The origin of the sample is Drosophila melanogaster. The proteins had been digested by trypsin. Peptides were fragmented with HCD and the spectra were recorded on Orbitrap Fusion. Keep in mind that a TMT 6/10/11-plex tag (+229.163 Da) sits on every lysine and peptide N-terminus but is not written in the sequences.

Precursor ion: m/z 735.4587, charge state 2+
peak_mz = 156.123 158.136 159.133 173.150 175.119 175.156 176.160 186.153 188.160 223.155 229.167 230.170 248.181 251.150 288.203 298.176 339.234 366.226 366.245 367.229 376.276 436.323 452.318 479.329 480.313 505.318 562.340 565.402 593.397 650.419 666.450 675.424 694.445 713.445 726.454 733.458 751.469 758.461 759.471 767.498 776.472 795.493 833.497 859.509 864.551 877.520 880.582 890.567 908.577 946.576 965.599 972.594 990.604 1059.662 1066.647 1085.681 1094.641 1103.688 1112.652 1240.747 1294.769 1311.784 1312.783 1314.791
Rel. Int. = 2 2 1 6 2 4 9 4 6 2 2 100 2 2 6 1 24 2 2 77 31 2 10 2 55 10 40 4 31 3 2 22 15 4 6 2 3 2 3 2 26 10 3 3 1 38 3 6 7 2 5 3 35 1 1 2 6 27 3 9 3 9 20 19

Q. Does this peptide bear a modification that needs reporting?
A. No, nothing to report.

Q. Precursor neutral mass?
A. The calculation (m/z − 1.00728) × 2 returns 1468.903 Da.

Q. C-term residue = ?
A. K, lysine.

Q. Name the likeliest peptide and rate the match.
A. HLLTTLGEK
Reliability: 99%

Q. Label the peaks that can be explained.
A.
376.276: y1
505.318: y2
562.340: y3
675.424: y4
776.472: y5
877.520: y6
990.604: y7
1103.688: y8
367.229: b1
480.313: b2
593.397: b3
694.445: b4
795.493: b5
908.577: b6
965.599: b7
1094.641: b8
758.461: y5-H2O
859.509: y6-H2O
972.594: y7-H2O
1085.681: y8-H2O
890.567: b6-H2O
339.234: a1
452.318: a2
565.402: a3
666.450: a4
767.498: a5
880.582: a6
1066.647: a8
726.454: prec-H2O++
230.170: tag ion

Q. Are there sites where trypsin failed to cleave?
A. No missed sites.

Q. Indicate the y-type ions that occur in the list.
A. y1, y2, y3, y4, y5, y6, y7 and y8.